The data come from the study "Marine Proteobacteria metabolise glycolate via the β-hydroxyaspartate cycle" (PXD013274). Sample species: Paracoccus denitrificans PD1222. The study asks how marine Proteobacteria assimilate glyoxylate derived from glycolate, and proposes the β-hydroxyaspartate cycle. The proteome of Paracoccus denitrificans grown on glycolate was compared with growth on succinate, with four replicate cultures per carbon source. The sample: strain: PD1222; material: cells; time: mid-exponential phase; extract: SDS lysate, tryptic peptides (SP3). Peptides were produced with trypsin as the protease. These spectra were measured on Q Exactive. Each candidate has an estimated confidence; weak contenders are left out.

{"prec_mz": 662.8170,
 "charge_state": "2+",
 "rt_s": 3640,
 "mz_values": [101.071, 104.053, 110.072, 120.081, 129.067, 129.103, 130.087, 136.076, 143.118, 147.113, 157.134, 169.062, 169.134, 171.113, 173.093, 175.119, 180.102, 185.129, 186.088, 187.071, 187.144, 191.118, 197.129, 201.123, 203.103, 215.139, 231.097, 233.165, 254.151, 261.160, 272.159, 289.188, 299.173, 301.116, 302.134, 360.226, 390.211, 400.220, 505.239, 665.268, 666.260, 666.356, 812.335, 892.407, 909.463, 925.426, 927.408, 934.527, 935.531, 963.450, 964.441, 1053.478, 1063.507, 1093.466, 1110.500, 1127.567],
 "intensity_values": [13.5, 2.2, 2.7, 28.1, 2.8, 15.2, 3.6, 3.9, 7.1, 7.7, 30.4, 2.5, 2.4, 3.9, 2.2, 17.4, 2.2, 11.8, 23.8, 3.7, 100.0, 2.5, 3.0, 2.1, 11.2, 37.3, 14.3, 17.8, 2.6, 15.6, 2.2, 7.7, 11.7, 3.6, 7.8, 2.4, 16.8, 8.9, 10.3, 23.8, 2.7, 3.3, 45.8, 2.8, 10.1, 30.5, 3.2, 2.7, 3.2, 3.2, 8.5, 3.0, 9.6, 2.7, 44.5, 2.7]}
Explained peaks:
- 175.119: y1 +R
- 390.211: y4 +GSA
- 505.239: y5 +D
- 665.268: y6 +C[Carbamidomethyl]
- 812.335: y7 +F
- 925.426: y8 +L
- 1053.478: y9 +Q
- 1110.500: y10 +G
- 215.139: b2 +TL
- 272.159: b3 +G
- 400.220: b4 +Q
- 1093.466: y10-17
- 197.129: b2-18
- 254.151: b3-18
- 187.144: a2
- 143.118: internal LG-28
- 171.113: internal LG
- 186.088: internal GQ
- 233.165: internal LF-28
- 261.160: internal LF
- 299.173: internal LGQ
- 101.071: Imm-Q
- 120.081: Imm-F
Matches: {"TLGQLFC[Carbamidomethyl]DGSAR": "99%"}
Modified residues: carbamidomethylation on C7
Formula: C55H89N17O19S
Monoisotopic mass: 1323.6241 Da
Matched intensity: 71%
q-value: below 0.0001
Source protein: HI0933 family protein (Pden_1232, A1B1E3)
Protein's organism: Paracoccus denitrificans
Order not shown by the fragments: T1-L2, G9-A11